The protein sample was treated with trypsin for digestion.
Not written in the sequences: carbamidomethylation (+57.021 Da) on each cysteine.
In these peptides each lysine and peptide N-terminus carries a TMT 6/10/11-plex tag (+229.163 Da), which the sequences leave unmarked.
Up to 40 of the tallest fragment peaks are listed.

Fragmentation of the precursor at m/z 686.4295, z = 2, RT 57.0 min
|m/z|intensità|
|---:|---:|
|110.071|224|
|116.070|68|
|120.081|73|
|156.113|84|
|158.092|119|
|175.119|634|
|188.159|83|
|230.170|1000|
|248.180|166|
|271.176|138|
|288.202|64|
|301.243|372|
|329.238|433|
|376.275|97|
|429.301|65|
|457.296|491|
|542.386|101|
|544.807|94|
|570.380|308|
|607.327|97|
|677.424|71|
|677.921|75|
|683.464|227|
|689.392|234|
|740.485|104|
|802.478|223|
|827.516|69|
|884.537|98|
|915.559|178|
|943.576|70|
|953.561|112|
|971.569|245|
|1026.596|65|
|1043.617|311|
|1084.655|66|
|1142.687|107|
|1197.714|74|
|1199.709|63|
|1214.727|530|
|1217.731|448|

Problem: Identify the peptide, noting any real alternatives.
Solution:
1. VQLLGSGSILR, 99%

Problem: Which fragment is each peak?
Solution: 230.170 is intact tag, 175.119 is y1, 457.296 is b2, 329.238 is b1, 301.243 is a1, 1043.617 is y10, 570.380 is b3, 971.569 is b8, 689.392 is y7, 683.464 is b4, 802.478 is y8, 915.559 is y9, 271.176 is y2-NH3, 158.092 is y1-NH3, 953.561 is b8-H2O, 740.485 is b5, 542.386 is a3, 884.537 is b7, 677.921 is parent-NH3++, 677.424 is parent-H2O++, 943.576 is a8, 827.516 is b6, 1084.655 is b9, 429.301 is a2, 1026.596 is y10-NH3, 288.202 is y2

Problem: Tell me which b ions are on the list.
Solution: b1, b2, b3, b4, b5, b6, b7, b8 and b9.